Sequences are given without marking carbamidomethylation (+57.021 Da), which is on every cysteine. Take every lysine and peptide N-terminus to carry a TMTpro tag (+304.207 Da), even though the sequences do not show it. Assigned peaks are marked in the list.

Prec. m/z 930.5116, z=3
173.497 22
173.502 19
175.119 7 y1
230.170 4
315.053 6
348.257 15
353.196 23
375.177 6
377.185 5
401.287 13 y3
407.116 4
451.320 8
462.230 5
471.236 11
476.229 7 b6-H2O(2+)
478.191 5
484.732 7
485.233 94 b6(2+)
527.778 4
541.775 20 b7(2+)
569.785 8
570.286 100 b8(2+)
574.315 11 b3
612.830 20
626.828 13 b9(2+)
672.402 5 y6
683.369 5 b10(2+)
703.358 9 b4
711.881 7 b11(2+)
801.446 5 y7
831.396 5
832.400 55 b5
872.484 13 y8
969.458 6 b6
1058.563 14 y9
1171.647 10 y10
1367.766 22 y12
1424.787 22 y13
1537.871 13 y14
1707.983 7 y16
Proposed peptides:
1) GPDEEHLGILGPVIWAEVGDIIR (confident, 99%)
Molecular formula: C121[13C]7H202N30[15N]2O37 | Monoisotopic mass: 2788.5084 Da | Protein match: Ceruloplasmin (Cp, P13635) | Position in protein: 439-461

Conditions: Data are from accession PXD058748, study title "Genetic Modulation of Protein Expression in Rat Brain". Material from Rattus norvegicus was analysed. Sample conditions: material: whole brain. Digested with trypsin. Mass spectrometer: Orbitrap Fusion. Fragmentation method: HCD.